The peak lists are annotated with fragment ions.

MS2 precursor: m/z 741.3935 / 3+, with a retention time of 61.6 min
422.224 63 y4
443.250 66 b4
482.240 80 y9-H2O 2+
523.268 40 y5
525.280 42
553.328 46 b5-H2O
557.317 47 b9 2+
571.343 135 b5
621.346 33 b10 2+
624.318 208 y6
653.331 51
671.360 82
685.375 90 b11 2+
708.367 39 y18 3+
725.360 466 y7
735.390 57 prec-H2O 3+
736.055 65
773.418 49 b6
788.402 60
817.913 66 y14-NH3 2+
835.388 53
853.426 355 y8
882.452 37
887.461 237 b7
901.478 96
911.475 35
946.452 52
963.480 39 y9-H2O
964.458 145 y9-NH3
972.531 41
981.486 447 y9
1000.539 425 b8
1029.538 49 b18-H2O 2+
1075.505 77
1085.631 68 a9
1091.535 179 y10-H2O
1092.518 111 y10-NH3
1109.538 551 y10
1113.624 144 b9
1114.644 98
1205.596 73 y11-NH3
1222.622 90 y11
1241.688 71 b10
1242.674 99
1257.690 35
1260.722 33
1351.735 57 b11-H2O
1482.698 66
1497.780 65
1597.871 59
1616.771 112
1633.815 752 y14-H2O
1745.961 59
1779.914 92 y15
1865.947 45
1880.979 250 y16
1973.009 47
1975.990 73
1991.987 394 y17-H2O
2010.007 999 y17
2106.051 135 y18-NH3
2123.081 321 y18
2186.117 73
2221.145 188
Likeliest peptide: VLETKW(ox)NLLQQQTTTTSSK
Posterior probability: 90%
Next best: none found
Explained intensity: 81%
Bonds covered: 15 of 18
Protein match: Keratin, type II cytoskeletal 4 (KRT4, P19013)
Taxon: Homo sapiens
Residues the ladder does not order: T16-K19

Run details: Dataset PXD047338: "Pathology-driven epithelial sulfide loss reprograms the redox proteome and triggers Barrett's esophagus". The sample under study is from Homo sapiens. Conditions of this sample: material: esophageal biopsy. The enzyme used for digestion was trypsin. Data acquired on timsTOF Pro 2.